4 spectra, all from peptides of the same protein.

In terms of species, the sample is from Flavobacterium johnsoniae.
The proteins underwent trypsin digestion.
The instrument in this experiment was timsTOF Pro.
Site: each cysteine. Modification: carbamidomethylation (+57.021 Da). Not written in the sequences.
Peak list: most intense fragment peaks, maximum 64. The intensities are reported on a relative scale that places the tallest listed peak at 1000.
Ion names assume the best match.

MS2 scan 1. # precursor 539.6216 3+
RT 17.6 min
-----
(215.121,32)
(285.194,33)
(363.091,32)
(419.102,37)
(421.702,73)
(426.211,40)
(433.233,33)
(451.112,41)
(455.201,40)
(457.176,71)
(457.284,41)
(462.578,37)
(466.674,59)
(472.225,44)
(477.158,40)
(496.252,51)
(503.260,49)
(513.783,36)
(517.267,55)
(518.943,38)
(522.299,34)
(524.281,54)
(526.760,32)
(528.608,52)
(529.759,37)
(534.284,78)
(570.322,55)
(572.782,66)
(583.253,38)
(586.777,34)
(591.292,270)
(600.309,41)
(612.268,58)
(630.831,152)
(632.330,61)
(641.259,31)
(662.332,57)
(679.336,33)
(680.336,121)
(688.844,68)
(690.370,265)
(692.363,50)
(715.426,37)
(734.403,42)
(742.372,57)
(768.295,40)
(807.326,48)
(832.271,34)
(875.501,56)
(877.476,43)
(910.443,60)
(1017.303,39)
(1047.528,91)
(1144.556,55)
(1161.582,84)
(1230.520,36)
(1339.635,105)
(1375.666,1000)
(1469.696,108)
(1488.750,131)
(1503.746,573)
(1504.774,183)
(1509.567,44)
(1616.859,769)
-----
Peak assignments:
285.194 internal GKV
513.783 b10^2+
570.322 b5
572.782 y11-17^2+
591.292 y5
630.831 y12^2+
679.336 y13-18^2+
690.370 y6
742.372 b7
1047.528 y10
1144.556 y11-17
1161.582 y11
1375.666 y13
1503.746 y14
Best hit: LKDVNGDGKVDLTDK - 99%

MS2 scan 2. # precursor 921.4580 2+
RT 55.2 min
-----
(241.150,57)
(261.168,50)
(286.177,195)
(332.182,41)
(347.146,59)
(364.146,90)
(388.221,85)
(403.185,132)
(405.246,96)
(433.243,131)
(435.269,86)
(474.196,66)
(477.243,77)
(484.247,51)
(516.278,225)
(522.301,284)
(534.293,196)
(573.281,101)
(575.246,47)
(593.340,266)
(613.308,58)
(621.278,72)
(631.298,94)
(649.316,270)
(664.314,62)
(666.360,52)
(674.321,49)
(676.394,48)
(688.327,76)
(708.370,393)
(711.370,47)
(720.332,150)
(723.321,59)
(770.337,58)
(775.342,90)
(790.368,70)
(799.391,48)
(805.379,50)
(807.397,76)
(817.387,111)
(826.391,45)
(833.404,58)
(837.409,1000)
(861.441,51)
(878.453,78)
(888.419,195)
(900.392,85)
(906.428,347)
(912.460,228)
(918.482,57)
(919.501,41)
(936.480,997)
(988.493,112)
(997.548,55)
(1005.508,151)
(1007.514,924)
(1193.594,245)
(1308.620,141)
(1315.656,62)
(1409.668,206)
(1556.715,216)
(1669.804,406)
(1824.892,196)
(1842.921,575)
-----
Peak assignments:
286.177 b3
405.246 a4
433.243 b4
435.269 y3
474.196 internal TDWA
516.278 b5-18
522.301 y4
534.293 b5
593.340 y5
631.298 b6-18
649.316 b6
708.370 y6
817.387 b7-18
837.409 y7
888.419 b8-18
906.428 b8
912.460 parent-18^2+
918.482 y8-18
936.480 y8
1005.508 b9
1007.514 y9
1193.594 y10
1308.620 y11
1409.668 y12
1556.715 y13
1669.804 y14
Best hit: TAIFTDWAVEDASFLR - 99%

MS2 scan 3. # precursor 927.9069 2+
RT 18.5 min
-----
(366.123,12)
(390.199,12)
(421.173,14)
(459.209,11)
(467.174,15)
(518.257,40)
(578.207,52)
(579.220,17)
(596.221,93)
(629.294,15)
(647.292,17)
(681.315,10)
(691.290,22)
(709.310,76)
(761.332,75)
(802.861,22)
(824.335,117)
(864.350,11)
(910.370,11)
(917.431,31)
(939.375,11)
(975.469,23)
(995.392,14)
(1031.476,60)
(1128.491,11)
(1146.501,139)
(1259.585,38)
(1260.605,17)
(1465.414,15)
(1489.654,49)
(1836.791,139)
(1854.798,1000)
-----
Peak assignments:
366.123 b3
390.199 y3
459.209 internal DTEI
467.174 b4
518.257 y4
578.207 b5-18
596.221 b5
629.294 y5-18
647.292 y5
691.290 b6-18
709.310 b6
761.332 y6
802.861 y15^2+
824.335 b7
917.431 y8
995.392 b10
1031.476 y10
1128.491 y11-18
1146.501 y11
1259.585 y12
1489.654 y14
1854.798 parent
Best hit: YSDTEIDGGGVNEQNEK - 99%

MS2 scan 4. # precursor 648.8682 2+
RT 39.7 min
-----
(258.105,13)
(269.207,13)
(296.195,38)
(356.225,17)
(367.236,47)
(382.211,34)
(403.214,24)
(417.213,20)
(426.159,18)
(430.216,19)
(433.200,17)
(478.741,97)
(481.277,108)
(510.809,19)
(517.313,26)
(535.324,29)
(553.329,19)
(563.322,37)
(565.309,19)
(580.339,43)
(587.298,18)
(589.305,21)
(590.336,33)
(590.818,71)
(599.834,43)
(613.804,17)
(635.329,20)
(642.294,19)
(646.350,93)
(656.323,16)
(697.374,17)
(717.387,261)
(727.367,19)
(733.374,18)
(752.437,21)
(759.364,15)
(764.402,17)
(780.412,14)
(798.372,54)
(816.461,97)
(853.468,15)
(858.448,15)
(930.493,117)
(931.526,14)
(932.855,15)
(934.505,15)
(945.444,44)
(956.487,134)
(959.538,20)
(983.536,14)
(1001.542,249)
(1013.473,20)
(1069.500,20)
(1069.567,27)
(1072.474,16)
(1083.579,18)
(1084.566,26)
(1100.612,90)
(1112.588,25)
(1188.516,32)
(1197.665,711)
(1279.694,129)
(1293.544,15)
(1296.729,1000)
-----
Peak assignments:
296.195 b3
367.236 b4
382.211 internal PVAN
481.277 b5
517.313 y5
563.322 b6-17
580.339 b6
590.336 y12-18^2+
590.818 y12-17^2+
646.350 y6
717.387 y7
780.412 b8
816.461 y8
930.493 y9
983.536 y10-18
1001.542 y10
1083.579 y11-17
1100.612 y11
1197.665 y12
1296.729 parent
Best hit: VPVANVAEALTGR - 99%

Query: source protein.
TonB-linked outer membrane protein, SusC/RagA family (SAMN05444388_103166, A0A1M5KPX7).

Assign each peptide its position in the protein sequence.
VPVANVAEALTGR (143-155), YSDTEIDGGGVNEQNEK (384-400), LKDVNGDGKVDLTDK (875-889), TAIFTDWAVEDASFLR (989-1004).

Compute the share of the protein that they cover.
In residues: 61 of 1080, or 6%.